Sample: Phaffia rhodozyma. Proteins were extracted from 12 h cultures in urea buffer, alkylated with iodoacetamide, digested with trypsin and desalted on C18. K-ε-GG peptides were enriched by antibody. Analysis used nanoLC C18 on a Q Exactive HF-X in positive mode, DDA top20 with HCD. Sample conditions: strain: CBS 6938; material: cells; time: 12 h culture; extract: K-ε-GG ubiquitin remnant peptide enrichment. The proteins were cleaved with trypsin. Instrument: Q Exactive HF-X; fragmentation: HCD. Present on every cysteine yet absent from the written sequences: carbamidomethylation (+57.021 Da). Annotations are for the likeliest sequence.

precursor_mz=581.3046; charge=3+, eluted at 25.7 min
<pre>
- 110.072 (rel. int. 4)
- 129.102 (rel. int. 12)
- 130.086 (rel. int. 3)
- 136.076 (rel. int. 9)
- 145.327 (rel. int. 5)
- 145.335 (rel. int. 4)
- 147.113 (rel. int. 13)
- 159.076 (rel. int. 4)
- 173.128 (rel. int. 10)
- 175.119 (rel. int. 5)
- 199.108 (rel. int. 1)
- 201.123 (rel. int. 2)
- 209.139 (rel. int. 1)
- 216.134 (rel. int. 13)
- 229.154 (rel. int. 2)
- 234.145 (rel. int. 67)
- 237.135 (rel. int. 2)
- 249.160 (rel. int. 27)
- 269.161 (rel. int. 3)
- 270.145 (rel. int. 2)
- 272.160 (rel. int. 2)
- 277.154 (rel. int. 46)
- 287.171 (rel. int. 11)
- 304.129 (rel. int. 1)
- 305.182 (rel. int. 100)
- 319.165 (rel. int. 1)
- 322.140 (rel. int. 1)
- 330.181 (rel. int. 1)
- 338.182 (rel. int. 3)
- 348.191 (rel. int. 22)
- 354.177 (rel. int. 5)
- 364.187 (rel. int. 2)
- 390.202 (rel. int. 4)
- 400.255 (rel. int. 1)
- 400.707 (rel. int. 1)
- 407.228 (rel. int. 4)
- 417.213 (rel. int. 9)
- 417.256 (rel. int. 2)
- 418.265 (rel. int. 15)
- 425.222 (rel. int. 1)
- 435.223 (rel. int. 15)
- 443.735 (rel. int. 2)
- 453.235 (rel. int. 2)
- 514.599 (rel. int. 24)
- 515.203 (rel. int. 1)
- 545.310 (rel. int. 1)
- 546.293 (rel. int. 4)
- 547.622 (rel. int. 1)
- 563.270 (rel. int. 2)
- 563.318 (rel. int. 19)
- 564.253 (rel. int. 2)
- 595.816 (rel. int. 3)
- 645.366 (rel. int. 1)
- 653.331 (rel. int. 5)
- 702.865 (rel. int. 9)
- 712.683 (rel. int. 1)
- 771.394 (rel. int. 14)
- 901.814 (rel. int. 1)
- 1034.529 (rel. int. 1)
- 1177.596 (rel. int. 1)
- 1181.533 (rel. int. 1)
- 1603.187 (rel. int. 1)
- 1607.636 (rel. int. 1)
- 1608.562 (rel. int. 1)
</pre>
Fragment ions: 110.07 H immonium, 136.08 Y immonium, 173.13 a2, 175.12 y1, 201.12 b2, 338.18 b3, 417.26 y2, 514.60 y11 3+, 546.29 y3, 547.62 y12 3+, 595.82 y8 2+, 645.37 y4, 653.33 y9 2+, 702.87 y10 2+, 771.39 y11 2+, 1034.53 y7
Candidate: TVHVDRPYEVEK[+114.0429]R
Estimated confidence: 90%
Mods: a diglycine remnant of ubiquitin on K12
Matched intensity: 18%
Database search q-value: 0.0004
Source protein: Pleckstrin homology-like domain (A0A0F7SMT2)
Location: 1150-1162
Species: Phaffia rhodozyma
Observed mass: 1740.892 Da